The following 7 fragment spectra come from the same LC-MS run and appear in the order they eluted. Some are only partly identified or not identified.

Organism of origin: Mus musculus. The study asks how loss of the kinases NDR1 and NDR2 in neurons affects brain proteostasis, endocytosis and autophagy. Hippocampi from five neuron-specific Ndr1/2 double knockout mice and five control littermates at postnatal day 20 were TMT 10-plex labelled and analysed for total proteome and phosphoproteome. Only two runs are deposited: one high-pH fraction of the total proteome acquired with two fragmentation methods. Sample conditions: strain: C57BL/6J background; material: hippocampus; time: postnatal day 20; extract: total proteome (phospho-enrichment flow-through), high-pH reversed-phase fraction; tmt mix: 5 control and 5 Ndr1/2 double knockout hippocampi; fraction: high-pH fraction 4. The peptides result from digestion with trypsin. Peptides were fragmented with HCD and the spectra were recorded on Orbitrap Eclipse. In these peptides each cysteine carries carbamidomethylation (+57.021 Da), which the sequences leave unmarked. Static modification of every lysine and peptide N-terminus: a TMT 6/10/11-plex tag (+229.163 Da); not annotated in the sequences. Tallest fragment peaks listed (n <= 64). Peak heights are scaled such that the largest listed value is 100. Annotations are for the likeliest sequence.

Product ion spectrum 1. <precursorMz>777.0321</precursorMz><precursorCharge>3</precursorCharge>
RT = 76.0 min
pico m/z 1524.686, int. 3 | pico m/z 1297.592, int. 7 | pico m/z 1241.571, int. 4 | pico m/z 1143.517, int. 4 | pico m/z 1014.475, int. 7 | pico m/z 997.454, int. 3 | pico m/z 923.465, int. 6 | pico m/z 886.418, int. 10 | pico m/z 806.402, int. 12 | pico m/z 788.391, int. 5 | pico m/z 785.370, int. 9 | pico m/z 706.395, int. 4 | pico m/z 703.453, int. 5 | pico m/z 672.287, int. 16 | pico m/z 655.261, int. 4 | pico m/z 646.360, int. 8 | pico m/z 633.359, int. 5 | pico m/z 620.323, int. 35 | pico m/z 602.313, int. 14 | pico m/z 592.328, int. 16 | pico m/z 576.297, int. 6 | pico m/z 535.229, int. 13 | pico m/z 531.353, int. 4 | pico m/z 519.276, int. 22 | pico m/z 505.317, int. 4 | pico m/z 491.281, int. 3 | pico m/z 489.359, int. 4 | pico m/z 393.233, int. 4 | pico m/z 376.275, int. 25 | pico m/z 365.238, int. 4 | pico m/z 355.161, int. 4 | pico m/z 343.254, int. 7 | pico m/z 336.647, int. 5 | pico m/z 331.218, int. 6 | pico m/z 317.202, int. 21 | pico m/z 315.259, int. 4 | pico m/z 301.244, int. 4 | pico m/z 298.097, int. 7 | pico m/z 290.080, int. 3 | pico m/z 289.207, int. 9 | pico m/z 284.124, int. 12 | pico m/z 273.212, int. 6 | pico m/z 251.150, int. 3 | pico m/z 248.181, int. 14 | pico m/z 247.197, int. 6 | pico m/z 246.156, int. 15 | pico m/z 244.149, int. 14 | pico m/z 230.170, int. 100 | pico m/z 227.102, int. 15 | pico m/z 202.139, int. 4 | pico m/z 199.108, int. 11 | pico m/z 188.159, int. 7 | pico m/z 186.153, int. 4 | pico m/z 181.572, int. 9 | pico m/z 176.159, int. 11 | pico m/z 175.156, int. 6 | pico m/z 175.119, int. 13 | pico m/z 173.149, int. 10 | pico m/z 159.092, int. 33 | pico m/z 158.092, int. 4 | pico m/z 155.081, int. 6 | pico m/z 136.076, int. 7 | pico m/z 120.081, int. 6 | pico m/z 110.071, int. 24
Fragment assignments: 175.119 (y1 +R) | 246.156 (y2 +A) | 535.229 (y4 +CE) | 672.287 (y5 +H) | 336.647 (y5 2+) | 785.370 (y6 +L) | 886.418 (y7 +T) | 1014.475 (y8 +Q) | 1143.517 (y9 +E) | 1297.592 (y11 +GP) | 317.202 (b1 +S) | 519.276 (b2 +W[Oxidation]) | 620.323 (b3 +T) | 806.402 (b4 +W) | 158.092 (y1-NH3) | 655.261 (y5-NH3) | 997.454 (y8-NH3) | 602.313 (b3-H2O) | 788.391 (b4-H2O) | 289.207 (a1) | 491.281 (a2) | 592.328 (a3) | 155.081 (int. GP) | 199.108 (int. PE-CO) | 227.102 (int. PE) | 251.150 (int. LH) | 284.124 (int. PEG) | 290.080 (int. CE) | 298.097 (int. HC) | 355.161 (int. PEQ) | 110.071 (imm(H)) | 159.092 (imm(W)) | 230.170 (intact tag)
Ranking:
  SW[Oxidation]TWPEGPEQTLHCEAR	probable
Modified residues: oxidation on W2 | Precursor mass error: -2.2 ppm | Source protein: Intercellular adhesion molecule 5 (Icam5, Q60625) | Measured neutral mass: 2328.074 Da | Residues the ladder does not order: P5-E6, G7-P8, C14-E15

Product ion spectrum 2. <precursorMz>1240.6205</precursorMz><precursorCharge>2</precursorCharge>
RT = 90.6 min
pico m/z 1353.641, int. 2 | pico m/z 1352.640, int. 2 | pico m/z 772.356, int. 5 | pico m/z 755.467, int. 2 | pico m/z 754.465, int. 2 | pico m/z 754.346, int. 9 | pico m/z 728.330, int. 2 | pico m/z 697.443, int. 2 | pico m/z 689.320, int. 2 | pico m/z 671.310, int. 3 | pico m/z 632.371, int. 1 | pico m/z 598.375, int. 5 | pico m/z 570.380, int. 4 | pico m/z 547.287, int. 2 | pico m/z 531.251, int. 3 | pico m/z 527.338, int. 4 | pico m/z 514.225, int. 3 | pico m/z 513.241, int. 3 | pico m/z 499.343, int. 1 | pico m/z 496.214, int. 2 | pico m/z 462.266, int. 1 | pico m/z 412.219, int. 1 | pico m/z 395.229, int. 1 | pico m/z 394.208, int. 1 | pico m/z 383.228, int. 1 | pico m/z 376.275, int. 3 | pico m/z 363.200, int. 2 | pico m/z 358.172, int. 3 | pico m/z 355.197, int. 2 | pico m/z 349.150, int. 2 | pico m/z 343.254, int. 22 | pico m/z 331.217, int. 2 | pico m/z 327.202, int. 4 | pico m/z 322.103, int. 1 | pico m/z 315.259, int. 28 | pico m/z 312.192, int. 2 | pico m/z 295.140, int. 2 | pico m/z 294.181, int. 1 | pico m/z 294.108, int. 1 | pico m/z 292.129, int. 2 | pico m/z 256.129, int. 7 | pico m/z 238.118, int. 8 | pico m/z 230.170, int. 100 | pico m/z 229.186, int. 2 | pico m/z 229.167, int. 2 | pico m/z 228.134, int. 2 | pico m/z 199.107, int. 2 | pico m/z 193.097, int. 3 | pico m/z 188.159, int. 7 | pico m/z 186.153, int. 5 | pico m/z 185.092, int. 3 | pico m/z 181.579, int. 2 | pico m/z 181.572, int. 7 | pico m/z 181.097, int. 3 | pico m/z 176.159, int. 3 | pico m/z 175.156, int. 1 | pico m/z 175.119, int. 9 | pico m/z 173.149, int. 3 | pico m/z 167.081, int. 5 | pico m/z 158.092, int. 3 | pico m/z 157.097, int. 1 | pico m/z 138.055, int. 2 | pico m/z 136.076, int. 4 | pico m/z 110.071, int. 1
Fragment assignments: 175.119 (y1 +R) | 331.217 (b1 +T) | 632.371 (b4 +LST) | 158.092 (y1-NH3) | 728.330 (y6-H2O) | 110.071 (imm(H)) | 136.076 (imm(Y)) | 230.170 (intact tag)
Ranking:
  TLSTDAVQYHLQM[Oxidation]EDRNGR at M+1	uncertain
Measured neutral mass: 2479.226 Da (M+1 peak)

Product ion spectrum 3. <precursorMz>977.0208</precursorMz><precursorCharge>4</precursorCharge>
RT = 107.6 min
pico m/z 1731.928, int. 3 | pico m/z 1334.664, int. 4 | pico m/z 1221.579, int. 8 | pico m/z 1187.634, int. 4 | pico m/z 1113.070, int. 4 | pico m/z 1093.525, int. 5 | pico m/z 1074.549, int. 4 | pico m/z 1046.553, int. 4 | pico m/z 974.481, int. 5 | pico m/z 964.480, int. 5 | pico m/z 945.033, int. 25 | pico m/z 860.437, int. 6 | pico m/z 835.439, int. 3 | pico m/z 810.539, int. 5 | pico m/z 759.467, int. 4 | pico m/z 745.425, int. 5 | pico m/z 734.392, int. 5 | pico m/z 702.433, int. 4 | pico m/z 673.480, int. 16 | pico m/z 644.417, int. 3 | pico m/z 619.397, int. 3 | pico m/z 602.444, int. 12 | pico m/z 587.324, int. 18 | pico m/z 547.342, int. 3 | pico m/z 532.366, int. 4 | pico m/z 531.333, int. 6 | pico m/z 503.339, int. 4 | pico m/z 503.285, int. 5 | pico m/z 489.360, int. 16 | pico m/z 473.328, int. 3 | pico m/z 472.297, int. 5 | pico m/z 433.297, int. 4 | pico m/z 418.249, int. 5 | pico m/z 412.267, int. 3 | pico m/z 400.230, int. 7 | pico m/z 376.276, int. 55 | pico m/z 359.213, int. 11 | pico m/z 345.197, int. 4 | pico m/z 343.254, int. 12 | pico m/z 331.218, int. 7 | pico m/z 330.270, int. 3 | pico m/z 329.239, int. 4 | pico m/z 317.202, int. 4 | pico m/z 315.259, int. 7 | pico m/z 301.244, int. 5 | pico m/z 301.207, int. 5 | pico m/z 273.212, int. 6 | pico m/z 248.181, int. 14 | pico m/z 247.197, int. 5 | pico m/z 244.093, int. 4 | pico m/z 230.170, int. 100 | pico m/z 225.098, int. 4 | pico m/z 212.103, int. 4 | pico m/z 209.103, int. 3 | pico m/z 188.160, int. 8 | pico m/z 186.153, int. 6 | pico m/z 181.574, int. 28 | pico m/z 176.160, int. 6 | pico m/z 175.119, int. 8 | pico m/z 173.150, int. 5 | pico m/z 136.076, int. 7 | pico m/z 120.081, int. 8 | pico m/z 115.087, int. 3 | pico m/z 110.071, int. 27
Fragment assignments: 376.276 (y1 +K) | 489.360 (y2 +L) | 602.444 (y3 +L) | 673.480 (y4 +A) | 810.539 (y5 +H) | 359.213 (b1 +E) | 472.297 (b2 +L) | 587.324 (b3 +D) | 734.392 (b4 +F) | 835.439 (b5 +T) | 964.480 (b6 +E) | 1093.525 (b7 +E) | 1221.579 (b8 +Q) | 1334.664 (b9 +I) | 1113.070 (b16 2+) | 331.218 (a1) | 110.071 (imm(H)) | 120.081 (imm(F)) | 230.170 (intact tag)
Ranking:
  ELDFTEEQIHQIRIENPNSLQDQSHALLK at M+1	secure
Modified residues: only the fixed ones | Source protein: Ankyrin-2 (Ank2, Q8C8R3) | Measured neutral mass: 3904.054 Da (M+1 peak) | Residues the ladder does not order: H10-N16, P17-S24

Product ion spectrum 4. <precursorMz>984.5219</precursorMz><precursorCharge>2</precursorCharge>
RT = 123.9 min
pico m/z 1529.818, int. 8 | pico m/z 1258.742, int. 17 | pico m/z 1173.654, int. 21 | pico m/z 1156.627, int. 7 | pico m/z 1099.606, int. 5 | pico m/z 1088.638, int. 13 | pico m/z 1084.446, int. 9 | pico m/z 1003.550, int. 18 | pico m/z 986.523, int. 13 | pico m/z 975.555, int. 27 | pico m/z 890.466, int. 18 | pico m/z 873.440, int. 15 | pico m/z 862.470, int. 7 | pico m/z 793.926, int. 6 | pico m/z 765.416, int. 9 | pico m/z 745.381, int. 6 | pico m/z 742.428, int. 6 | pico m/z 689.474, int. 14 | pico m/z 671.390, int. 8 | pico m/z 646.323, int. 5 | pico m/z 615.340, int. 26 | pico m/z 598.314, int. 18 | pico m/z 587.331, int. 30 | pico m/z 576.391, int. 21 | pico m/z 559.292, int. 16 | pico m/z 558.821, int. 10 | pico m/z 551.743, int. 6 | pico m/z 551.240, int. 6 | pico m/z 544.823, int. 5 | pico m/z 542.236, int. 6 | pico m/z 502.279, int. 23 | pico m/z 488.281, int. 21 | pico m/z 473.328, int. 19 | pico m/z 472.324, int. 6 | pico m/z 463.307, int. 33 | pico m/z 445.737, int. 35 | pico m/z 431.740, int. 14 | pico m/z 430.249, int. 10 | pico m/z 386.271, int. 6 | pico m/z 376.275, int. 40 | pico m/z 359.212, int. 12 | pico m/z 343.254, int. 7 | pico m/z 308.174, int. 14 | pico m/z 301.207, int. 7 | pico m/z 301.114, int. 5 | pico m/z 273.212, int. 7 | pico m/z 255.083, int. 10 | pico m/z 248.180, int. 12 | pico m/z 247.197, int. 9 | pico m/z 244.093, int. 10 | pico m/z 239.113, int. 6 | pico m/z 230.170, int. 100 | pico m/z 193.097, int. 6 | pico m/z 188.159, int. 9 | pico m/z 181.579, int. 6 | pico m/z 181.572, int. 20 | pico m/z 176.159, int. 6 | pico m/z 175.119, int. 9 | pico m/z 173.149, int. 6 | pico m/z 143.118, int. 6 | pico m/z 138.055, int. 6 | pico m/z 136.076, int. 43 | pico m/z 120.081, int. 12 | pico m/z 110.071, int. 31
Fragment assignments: 386.271 (b1 +R) | 615.340 (b3 +ND) | 890.466 (b5 +FQ) | 1003.550 (b6 +L) | 558.821 (b7 2+ +I) | 1173.654 (b8 +G) | 587.331 (b8 2+) | 1529.818 (b11 +IQD) | 765.416 (b11 2+) | 793.926 (b12 2+ +G) | 598.314 (b3-NH3) | 745.381 (b4-NH3) | 873.440 (b5-NH3) | 986.523 (b6-NH3) | 1099.606 (b7-NH3) | 1156.627 (b8-NH3) | 862.470 (a5) | 975.555 (a6) | 301.114 (int. QDG) | 120.081 (imm(F)) | 136.076 (imm(Y)) | 230.170 (intact tag)
Ranking:
  RNDFQLIGIQDGYLS	secure
Modified residues: only the fixed ones | Precursor mass error: -1.2 ppm | Source protein: Eukaryotic translation initiation factor 5A-1 (Eif5a, P63242) | Measured neutral mass: 1967.029 Da | Termini: one end was not made by the enzyme | Residues the ladder does not order: N2-D3, F4-Q5, I9-D11, Y13-S15

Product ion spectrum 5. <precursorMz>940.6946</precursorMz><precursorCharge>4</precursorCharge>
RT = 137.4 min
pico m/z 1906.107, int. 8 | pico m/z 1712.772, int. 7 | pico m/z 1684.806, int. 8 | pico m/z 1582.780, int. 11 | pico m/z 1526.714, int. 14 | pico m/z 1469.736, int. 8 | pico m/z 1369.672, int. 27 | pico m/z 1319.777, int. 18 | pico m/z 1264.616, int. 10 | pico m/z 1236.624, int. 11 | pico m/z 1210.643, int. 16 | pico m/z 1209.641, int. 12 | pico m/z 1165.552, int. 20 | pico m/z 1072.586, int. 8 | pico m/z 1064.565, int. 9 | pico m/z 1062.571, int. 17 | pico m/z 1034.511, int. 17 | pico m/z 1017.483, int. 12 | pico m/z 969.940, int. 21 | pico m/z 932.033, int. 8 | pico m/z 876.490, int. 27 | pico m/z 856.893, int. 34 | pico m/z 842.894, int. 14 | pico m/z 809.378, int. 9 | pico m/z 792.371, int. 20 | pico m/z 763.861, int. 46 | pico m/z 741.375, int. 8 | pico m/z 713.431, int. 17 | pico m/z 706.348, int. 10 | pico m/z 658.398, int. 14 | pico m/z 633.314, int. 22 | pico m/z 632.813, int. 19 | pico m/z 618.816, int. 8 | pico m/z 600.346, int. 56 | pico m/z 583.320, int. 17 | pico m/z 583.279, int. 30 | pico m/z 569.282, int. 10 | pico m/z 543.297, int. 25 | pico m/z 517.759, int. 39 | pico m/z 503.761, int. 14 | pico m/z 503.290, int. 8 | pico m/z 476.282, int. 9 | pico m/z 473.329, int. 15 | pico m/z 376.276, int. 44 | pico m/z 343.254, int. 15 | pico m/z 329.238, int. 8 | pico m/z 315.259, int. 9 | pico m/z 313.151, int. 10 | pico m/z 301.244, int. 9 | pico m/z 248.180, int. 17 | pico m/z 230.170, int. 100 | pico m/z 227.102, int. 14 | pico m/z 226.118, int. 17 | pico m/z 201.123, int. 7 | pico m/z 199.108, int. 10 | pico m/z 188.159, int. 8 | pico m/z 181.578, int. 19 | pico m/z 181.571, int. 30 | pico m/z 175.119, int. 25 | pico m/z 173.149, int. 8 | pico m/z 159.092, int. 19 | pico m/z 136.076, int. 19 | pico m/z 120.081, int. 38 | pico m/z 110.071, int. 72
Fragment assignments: 175.119 (y1 +R) | 503.290 (y4 +QSL) | 600.346 (y5 +P) | 713.431 (y6 +I) | 876.490 (y7 +Y) | 1062.571 (y8 +W) | 1209.641 (y9 +F) | 1369.672 (y10 +C) | 1582.780 (y12 +NV) | 1034.511 (b6) | 517.759 (b6 2+) | 1165.552 (b7 +M) | 583.279 (b7 2+) | 1264.616 (b8 +V) | 632.813 (b8 2+) | 706.348 (b9 2+ +F) | 1526.714 (b10 +D) | 763.861 (b10 2+) | 792.371 (b11 2+ +G) | 1712.772 (b12 +E) | 856.893 (b12 2+) | 969.940 (b14 2+ +PE) | 583.320 (y5-NH3) | 741.375 (b4-NH3) | 1017.483 (b6-NH3) | 1236.624 (a8) | 199.108 (int. EP-CO) | 201.123 (int. SL) | 226.118 (int. PQ) | 227.102 (int. EP) | 313.151 (int. PQS) | 110.071 (imm(H)) | 120.081 (imm(F)) | 136.076 (imm(Y)) | 159.092 (imm(W)) | 230.170 (intact tag) | 633.314 (b8 2+ iso1) | 1210.643 (y9 iso1)
Ranking:
  NREEFEMVFDGEPEHTNVCFWYIPQSLR at M+1	secure
Modified residues: only the fixed ones | Source protein: Glutamate decarboxylase 1 (Gad1, P48318) | Measured neutral mass: 3758.749 Da (M+1 peak) | Residues the ladder does not order: N1-E6, P13-E14, H15-T16, N17-V18, Q25-L27

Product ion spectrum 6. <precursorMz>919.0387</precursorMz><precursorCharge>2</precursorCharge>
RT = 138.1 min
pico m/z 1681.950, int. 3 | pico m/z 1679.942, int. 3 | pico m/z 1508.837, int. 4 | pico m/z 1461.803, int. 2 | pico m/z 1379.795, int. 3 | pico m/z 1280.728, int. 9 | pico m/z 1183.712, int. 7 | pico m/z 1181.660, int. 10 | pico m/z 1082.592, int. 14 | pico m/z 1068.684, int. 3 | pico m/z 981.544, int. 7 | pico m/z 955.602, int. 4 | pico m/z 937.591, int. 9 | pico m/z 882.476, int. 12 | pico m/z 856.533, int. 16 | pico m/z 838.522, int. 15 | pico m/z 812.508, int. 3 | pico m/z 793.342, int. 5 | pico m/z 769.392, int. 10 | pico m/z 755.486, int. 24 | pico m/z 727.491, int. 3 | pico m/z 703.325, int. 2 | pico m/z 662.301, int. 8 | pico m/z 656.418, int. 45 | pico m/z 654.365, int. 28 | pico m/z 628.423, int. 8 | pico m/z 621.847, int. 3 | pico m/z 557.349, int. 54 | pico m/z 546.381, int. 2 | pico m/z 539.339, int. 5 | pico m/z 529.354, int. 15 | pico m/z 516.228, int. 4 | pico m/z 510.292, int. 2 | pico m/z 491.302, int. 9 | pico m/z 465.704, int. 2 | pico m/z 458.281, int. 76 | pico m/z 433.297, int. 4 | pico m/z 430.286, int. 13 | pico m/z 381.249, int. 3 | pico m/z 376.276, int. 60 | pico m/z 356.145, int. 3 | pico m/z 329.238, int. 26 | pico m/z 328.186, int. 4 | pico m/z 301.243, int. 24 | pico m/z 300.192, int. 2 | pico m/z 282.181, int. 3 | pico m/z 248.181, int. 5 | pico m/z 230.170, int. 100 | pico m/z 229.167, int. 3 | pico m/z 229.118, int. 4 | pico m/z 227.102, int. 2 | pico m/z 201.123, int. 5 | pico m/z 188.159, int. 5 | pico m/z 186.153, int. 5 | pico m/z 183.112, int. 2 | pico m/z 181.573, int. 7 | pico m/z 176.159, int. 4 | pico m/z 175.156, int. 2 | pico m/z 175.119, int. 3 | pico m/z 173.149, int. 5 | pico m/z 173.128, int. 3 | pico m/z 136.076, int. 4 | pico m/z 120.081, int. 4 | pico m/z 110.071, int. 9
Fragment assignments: 376.276 (y1 +K) | 491.302 (y2 +D) | 654.365 (y3 +Y) | 769.392 (y4 +D) | 882.476 (y5 +L) | 981.544 (y6 +V) | 1082.592 (y7 +T) | 1181.660 (y8 +V) | 1280.728 (y9 +V) | 1379.795 (y10 +V) | 1508.837 (y11 +Q[Deamidated]) | 329.238 (b1 +V) | 458.281 (b2 +Q[Deamidated]) | 557.349 (b3 +V) | 656.418 (b4 +V) | 755.486 (b5 +V) | 856.533 (b6 +T) | 955.602 (b7 +V) | 1068.684 (b8 +L) | 1183.712 (b9 +D) | 1461.803 (b11 +YD) | 539.339 (b3-H2O) | 838.522 (b6-H2O) | 937.591 (b7-H2O) | 301.243 (a1) | 430.286 (a2) | 529.354 (a3) | 628.423 (a4) | 727.491 (a5) | 173.128 (int. VT-CO) | 183.112 (int. VT-H2O) | 201.123 (int. VT) | 229.118 (int. Q[Deamidated]V) | 282.181 (int. VVT-H2O) | 300.192 (int. VVT) | 328.186 (int. Q[Deamidated]VV) | 136.076 (imm(Y)) | 230.170 (intact tag)
Ranking:
  VQ[Deamidated]VVVTVLDYDK	secure
Modified residues: deamidation on Q2 | Precursor mass error: -1.2 ppm | Measured neutral mass: 1836.063 Da | Residues the ladder does not order: none

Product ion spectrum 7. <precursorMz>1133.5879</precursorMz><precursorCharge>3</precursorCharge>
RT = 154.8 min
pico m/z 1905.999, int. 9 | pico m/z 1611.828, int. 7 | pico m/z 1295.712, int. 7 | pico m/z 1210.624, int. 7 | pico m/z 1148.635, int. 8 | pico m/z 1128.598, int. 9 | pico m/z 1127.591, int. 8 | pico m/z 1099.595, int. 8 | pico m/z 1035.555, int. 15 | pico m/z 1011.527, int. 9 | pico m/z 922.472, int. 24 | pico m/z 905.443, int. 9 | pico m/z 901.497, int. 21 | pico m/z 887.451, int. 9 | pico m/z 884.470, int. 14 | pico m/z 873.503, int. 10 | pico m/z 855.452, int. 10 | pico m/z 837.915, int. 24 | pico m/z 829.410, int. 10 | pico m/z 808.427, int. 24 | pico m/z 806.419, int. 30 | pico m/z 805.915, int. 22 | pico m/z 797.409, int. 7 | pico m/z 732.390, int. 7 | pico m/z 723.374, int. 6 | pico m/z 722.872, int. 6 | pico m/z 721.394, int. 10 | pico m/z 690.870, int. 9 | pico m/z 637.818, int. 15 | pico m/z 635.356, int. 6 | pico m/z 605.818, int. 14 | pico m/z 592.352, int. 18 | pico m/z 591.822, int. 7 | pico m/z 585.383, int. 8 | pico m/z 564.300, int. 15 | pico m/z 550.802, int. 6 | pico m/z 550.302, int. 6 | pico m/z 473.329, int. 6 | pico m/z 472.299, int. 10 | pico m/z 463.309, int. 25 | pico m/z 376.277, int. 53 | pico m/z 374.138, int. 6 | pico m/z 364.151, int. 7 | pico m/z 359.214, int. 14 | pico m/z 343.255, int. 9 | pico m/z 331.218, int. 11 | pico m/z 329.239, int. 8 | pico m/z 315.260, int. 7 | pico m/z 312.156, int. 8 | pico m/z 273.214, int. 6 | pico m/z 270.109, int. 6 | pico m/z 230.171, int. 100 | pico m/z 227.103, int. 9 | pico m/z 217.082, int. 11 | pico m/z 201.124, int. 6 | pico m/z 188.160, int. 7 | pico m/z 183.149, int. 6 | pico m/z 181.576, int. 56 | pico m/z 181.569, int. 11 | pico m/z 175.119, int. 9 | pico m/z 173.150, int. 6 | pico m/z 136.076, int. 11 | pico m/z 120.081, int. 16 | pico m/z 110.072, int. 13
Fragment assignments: 376.277 (y1 +K) | 463.309 (y2 +S) | 592.352 (y3 +E) | 721.394 (y4 +E) | 808.427 (y5 +S) | 922.472 (y6 +N) | 1035.555 (y7 +I) | 1148.635 (y8 +L) | 1295.712 (y9 +F) | 359.214 (b1 +E) | 901.497 (b6) | 1127.591 (b8 +PE) | 564.300 (b8 2+) | 637.818 (b9 2+ +M[Oxidation]) | 722.872 (b11 2+ +IG) | 837.915 (b13 2+ +TE) | 887.451 (b14 2+ +V) | 905.443 (y6-NH3) | 884.470 (b6-NH3) | 1210.624 (b9-CH4SO) | 829.410 (b13-NH3 2+) | 331.218 (a1) | 873.503 (a6) | 1099.595 (a8) | 201.124 (int. VT) | 217.082 (int. SE) | 227.103 (int. EP) | 364.151 (int. SEF) | 374.138 (int. PEM[Oxidation]) | 120.081 (imm(F)) | 230.171 (intact tag) | 723.374 (b11 2+ iso1) | 1128.598 (b8 iso1)
Ranking:
  ERVTGEPEM[Oxidation]IGTEVISEFLINSEESK at M+1	secure
Modified residues: oxidation on M9 | Source protein: Trafficking protein particle complex 8 (Trappc8, A0A286YCX6) | Measured neutral mass: 3397.742 Da (M+1 peak) | Residues the ladder does not order: R2-E6, P7-E8, I10-G11, T12-E13, I15-E17